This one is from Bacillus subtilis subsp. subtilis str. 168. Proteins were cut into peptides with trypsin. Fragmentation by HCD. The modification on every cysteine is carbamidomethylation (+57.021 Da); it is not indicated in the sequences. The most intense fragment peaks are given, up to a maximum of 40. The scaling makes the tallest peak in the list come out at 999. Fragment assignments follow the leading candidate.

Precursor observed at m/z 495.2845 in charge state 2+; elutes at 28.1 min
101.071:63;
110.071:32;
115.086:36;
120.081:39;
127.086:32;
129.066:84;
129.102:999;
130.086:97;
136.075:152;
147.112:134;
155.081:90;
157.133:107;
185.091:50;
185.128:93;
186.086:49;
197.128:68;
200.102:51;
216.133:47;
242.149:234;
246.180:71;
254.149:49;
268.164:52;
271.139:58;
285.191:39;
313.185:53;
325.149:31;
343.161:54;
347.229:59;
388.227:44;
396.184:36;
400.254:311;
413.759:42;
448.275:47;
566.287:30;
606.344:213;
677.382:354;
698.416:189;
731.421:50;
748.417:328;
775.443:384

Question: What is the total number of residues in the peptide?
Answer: 11 amino acid residues.

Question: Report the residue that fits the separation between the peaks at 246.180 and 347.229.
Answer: The interval measures 101.049 and matches threonine (T), residue mass 101.048.

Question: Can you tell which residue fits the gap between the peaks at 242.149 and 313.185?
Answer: Difference 71.036, in line with alanine (A) (residue mass 71.037).

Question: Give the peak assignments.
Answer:
- a2, 101.071
- b2, 129.066
- y1-H2O, 129.102
- y1-NH3, 130.086
- y1, 147.112
- internal AAG, 200.102
- b3, 242.149
- y2, 246.180
- a4, 285.191
- b4, 313.185
- y3, 347.229
- y4, 448.275
- y6, 606.344
- y7, 677.382
- y8, 748.417

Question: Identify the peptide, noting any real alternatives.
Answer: GALAAGTTTVK
Confidence: 0.99

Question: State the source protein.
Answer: 3-phosphoshikimate 1-carboxyvinyltransferase (aroA, P20691), residues 29 to 39.